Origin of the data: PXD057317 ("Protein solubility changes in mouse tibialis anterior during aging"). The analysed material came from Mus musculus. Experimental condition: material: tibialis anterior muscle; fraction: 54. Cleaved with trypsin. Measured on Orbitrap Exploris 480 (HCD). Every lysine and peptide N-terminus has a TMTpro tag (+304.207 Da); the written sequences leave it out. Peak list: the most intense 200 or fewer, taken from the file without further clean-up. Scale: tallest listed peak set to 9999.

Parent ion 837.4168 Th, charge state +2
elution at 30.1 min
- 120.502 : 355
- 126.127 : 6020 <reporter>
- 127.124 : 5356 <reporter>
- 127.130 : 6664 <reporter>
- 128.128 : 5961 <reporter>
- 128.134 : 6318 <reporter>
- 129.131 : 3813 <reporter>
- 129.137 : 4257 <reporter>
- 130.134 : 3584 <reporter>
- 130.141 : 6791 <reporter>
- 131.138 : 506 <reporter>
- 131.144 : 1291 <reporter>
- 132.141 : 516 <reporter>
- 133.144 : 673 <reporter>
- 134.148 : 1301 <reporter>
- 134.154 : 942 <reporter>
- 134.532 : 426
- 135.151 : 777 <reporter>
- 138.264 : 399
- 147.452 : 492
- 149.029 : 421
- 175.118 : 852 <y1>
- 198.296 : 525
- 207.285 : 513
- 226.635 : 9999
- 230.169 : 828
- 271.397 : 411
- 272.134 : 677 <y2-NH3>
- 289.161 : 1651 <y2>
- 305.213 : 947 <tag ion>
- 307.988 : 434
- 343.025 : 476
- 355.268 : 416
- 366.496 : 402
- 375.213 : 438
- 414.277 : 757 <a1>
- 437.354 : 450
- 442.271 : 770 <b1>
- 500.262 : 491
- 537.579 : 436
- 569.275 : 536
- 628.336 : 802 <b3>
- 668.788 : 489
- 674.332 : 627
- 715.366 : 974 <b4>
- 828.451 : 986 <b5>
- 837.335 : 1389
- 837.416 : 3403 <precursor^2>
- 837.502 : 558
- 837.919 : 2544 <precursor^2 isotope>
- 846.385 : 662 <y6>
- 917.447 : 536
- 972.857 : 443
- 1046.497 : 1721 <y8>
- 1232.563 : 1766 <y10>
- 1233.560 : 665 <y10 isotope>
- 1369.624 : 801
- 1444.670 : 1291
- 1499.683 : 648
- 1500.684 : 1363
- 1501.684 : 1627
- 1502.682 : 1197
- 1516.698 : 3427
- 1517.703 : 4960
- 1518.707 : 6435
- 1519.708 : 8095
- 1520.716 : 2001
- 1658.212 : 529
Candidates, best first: {"HGESLWNQENR": "confident"}
Calculated monoisotopic mass: 1672.8242 Da
Bond coverage: 6 of 10
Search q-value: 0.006
From protein: Phosphoglycerate mutase 2 (Pgam2, O70250)
Taxon: Mus musculus
Measured neutral mass: 1672.819 Da
Residues whose order the peaks leave open: G2-E3, W6-E9